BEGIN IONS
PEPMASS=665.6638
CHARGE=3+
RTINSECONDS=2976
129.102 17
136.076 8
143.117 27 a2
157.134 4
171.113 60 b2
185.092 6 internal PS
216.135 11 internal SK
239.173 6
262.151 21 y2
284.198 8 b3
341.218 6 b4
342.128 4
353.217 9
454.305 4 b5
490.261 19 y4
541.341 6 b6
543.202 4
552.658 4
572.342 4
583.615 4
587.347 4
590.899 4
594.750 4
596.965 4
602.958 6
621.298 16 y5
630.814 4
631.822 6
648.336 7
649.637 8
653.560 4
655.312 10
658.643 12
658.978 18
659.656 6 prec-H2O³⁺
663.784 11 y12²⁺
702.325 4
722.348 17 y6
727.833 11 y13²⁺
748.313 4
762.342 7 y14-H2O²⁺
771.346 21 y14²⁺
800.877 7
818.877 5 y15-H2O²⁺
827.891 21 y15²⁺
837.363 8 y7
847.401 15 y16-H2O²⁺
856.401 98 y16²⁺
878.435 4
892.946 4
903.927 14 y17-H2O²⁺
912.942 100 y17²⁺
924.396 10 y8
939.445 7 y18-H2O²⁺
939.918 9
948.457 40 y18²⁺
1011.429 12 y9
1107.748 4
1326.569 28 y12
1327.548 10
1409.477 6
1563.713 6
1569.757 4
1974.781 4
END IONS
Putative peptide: VALGLSKPSMSSDTMIDSR
Confidence: very likely
Alternative assignments: nothing close
Modifications: none | Formula: C82H143N23O30S2 | Calculated monoisotopic mass: 1993.9813 Da | Precursor mass error: -5.9 ppm | Share of listed intensity explained: 74% | Bonds covered: 14 of 18 | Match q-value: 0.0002 | Protein match: Pre-mRNA-processing protein 45 (prp45, Q09882) | Location: 432-450 | Species: Schizosaccharomyces pombe | Stretches of unproven order: P8-M10, I16-D17, S18-R19

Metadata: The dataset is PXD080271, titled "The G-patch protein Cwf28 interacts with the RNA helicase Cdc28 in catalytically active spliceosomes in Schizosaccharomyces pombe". Organism: Schizosaccharomyces pombe. Conditions of this sample: strain: h- cwf28-TAP::KanMX4; genotype: Cwf28 C-terminally TAP-tagged; material: tandem affinity purification eluate from cells; treatment: bait: Cwf28-TAP; medium: YE + 5S, 32 °C; extract: tandem affinity purification, tryptic digest. Enzymatic digestion was performed using trypsin. The measurements used LTQ Orbitrap Elite as the mass spectrometer and HCD for fragmentation.